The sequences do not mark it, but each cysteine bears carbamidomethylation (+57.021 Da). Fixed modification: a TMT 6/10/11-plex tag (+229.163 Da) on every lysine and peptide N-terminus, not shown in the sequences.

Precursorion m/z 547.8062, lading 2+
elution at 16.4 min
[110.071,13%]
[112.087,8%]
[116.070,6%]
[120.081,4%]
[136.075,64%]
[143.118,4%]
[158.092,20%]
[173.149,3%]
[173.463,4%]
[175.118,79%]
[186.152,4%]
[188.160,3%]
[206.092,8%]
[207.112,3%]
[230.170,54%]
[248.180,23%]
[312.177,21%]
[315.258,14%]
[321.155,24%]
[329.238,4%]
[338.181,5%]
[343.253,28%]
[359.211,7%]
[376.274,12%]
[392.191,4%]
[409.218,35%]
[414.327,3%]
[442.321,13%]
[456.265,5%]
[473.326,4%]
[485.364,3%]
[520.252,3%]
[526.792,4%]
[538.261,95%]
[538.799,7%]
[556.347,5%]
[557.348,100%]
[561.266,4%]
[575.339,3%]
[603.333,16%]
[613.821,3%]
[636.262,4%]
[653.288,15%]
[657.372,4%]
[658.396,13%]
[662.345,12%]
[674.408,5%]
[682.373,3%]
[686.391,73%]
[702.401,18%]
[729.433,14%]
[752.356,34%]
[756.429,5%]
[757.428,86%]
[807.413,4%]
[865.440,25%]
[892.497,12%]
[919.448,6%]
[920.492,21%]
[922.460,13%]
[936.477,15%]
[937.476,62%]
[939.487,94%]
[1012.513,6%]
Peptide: LVDEAYR
Assignment confidence: 0.99
Calculated monoisotopic mass: 1093.5971 Da; Precursor mass error: +0.7 ppm; Protein: Alpha-1,4 glucan phosphorylase (CTHT_0039120, G0S3W5); Position in protein: 837-843; Protein's organism: Chaetomium thermophilum; Neutral mass: 1093.598 Da; Order not fixed by the main ion series: none
Fragment ions: y(1) (175.118); y(2) (338.181); y(3) (409.218); y(4) (538.261); y(5) (653.288); y(6) (752.356); b(1) (343.253); b(2) (442.321); b(3) (557.348); b(4) (686.391); b(5) (757.428); b(6) (920.492); y(1)-NH3 (158.092); y(2)-NH3 (321.155); y(3)-NH3 (392.191); y(4)-H2O (520.252); y(5)-NH3 (636.262); a(1) (315.258); a(2) (414.327); a(4) (658.396); a(5) (729.433); a(6) (892.497); precursor-H2O^2+ (538.799); imm. R-NH3 (112.087); imm. Y (136.075); whole tag (230.170)

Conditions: Species: Thermochaetoides thermophila. Recorded for this sample: strain: CGMCC 3.17990; material: mycelium; medium: CCM medium; time: 3 days growth; temperature: 30, 50 and 55 °C mixed in one TMT set; fraction: 9. Protein cleavage by trypsin. Instrument: Q Exactive Plus (fragmentation by HCD).